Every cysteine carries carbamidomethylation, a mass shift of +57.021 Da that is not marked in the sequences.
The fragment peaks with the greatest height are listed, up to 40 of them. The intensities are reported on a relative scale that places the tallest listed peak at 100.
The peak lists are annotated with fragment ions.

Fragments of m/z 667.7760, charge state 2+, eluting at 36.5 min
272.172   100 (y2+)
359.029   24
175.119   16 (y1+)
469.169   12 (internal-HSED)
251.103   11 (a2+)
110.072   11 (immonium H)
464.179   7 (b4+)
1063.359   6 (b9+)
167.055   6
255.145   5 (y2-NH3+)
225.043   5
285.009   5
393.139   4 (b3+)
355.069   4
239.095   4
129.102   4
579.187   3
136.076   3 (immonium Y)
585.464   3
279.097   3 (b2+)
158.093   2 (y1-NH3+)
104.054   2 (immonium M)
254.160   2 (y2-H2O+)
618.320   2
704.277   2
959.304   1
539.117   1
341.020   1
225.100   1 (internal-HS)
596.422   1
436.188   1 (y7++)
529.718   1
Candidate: DYNAMHSEDPR, probability 99%
Modified residues: none
Theoretical neutral mass: 1333.5357 Da
Error: +1.3 ppm
Matched intensity: 74%
Order not fixed by the main ion series: D1-Y2, M5-D9

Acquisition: This sample is of Arabidopsis thaliana origin. Recorded for this sample: strain: Col-0; material: roots; treatment: naphthyl acetic acid; dose: 5 µM; time: 3 days after treatment (17 days growth); medium: 0.3x Murashige and Skoog, 1% sucrose, liquid; extract: anti-GFP co-immunoprecipitation of crosslinked microsomes. The digesting enzyme was trypsin. Instrument for these spectra: Q Exactive.